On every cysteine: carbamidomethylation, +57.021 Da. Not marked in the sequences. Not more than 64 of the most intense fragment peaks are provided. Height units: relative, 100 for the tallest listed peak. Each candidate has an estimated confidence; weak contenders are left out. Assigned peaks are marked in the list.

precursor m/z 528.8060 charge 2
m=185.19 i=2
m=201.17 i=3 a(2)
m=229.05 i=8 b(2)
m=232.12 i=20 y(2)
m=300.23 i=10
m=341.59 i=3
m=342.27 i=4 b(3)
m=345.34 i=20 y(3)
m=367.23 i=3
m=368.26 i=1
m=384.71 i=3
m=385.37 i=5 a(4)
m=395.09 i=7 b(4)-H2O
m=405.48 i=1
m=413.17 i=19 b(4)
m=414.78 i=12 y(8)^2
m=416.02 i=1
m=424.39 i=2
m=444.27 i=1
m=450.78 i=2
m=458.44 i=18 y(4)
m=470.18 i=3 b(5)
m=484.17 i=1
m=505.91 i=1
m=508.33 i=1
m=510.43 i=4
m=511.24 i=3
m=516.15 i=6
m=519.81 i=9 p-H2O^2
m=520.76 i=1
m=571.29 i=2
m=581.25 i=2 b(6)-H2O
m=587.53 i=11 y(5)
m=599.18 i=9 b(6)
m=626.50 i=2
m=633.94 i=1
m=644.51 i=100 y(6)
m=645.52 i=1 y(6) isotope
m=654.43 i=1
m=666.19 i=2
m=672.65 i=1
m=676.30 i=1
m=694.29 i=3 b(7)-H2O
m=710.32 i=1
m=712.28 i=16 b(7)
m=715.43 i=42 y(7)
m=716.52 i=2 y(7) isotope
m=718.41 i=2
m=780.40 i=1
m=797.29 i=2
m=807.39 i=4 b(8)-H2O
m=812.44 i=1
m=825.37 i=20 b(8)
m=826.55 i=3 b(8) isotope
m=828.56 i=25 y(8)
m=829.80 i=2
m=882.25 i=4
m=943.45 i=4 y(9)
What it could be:
1. LDLAGELLGR	very strong, 99%
Mods: none; Molecular formula: C46H81N13O15; Precursor error: -0.1 ppm; Share of listed intensity explained: 84%; Bond coverage: 8 of 9; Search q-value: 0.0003; Observed mass: 1055.597 Da; Stretches of unproven order: G9-R10

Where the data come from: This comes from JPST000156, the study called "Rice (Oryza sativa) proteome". The sample was sourced from Oryza sativa. Conditions of this sample: material: undifferentiated cultured cells; extract: tryptic digest. The digestion used trypsin. The experiment used LTQ Orbitrap as its mass spectrometer. MS2 resolution: low (0.5 m/z tolerance).